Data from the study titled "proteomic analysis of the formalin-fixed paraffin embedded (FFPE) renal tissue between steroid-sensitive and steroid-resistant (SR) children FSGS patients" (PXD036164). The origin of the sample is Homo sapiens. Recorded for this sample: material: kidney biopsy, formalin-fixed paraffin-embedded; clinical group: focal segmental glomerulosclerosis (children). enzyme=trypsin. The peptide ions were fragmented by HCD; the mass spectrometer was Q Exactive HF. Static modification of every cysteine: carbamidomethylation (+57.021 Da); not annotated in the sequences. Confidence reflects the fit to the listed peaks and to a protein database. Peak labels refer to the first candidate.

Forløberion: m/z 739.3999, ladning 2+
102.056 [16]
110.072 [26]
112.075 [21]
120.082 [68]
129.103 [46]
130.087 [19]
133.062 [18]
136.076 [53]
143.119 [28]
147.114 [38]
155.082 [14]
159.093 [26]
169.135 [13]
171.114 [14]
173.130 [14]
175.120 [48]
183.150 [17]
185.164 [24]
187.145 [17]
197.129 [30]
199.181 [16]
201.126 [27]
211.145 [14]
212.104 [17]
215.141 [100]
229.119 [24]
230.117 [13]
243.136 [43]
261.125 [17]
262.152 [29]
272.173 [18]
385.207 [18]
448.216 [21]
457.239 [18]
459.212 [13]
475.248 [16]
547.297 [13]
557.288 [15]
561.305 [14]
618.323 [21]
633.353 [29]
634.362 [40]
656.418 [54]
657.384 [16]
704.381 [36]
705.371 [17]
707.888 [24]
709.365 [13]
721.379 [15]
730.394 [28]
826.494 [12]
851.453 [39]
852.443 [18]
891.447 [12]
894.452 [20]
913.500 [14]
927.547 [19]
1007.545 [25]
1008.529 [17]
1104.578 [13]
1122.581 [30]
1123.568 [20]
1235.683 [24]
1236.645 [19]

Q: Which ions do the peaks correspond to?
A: 102.056 [a1+]; 120.082 [Imm-F]; 129.103 [y1-H2O+]; 130.087 [y1-NH3+]; 147.114 [y1+]; 215.141 [a2+]; 243.136 [b2+]; 385.207 [internal-LDK[Formyl]]; 459.212 [internal-TEEV]; 618.323 [y10++]; 704.381 [y6+]; 730.394 [p-H2O++]; 851.453 [y7+]; 1007.545 [y8+]; 1104.578 [y9-H2O+]; 1122.581 [y9+]

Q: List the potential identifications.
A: {"EILDK[Formyl]FTEEVVK": 0.90}

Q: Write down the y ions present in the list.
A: y1, y6, y7, y8, y9 and y10.

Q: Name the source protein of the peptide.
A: 4-trimethylaminobutyraldehyde dehydrogenase (ALDH9A1, P49189), residues 299 to 310.

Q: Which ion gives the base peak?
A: At m/z 215.141 the ion is a2+, which denotes the first 2 residues (EI), charge 1+, minus CO.